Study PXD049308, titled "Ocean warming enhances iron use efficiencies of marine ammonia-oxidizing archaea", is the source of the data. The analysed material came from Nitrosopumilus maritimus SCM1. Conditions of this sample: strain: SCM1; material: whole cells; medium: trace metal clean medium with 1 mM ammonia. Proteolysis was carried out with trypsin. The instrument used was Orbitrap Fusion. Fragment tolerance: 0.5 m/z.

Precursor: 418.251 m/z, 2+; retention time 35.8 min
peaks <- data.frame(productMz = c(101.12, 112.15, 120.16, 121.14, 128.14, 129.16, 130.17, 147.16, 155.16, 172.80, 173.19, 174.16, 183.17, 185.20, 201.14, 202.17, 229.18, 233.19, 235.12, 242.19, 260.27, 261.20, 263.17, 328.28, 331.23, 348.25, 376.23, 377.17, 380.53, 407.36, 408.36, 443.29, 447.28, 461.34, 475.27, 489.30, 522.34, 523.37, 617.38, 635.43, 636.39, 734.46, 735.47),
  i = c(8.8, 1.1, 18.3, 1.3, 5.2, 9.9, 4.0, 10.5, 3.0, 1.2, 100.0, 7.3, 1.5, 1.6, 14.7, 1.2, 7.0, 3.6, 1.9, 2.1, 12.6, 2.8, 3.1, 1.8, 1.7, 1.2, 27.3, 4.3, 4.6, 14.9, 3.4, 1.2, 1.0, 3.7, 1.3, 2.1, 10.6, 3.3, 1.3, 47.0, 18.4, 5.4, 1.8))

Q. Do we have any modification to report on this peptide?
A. Modifications to report: none.

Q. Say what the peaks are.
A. [(147.16, "y(1) +K"), (260.27, "y(2) +L"), (407.36, "y(3) +F"), (522.34, "y(4) +D"), (635.43, "y(5) +L"), (734.46, "y(6) +V"), (201.14, "b(2) +TV"), (129.16, "y(1)-H2O"), (242.19, "y(2)-H2O"), (173.19, "a(2)"), (120.16, "immonium F"), (408.36, "y(3)+i"), (523.37, "y(4)+i"), (636.39, "y(5)+i"), (735.47, "y(6)+i")]

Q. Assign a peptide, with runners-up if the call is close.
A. TVLDFLK
Match probability: 0.99

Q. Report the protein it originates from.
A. Inositol-phosphate phosphatase (Nmar_0268, A9A336), residues 50 to 56.

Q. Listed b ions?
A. b2.

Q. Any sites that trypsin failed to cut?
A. Count: 0.